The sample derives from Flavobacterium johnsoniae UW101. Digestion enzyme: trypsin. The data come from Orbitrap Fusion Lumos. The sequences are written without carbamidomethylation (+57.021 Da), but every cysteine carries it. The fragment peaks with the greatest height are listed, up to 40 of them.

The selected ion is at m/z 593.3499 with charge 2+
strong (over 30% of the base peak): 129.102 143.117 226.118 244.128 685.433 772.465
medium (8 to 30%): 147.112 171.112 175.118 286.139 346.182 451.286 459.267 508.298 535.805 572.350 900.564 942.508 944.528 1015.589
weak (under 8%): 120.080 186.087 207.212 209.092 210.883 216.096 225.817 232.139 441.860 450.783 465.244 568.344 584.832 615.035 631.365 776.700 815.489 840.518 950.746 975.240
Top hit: GIDKSLLLNGR (prob. 99%)
Elemental formula: C51H92N16O16; Error: -2.1 ppm; Explained intensity: 61%; Cleavages seen: 9 of 10; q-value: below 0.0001; From protein: Mechanosensing system component YbdG (Fjoh_2846, A5FG03); Location: 319-329; Neutral mass: 1184.685 Da; Order not fixed by the main ion series: G1-I2
What each peak is: {"143.117": "a2", "171.112": "b2", "175.118": "y1", "232.139": "y2", "244.128": "int. DK", "286.139": "b3", "346.182": "y3", "450.783": "y8^2+", "451.286": "y8^2+ M+1", "459.267": "y4", "508.298": "y9^2+", "572.350": "y5", "584.832": "prec-NH3^2+", "685.433": "y6", "772.465": "y7", "840.518": "b8", "900.564": "y8", "1015.589": "y9"}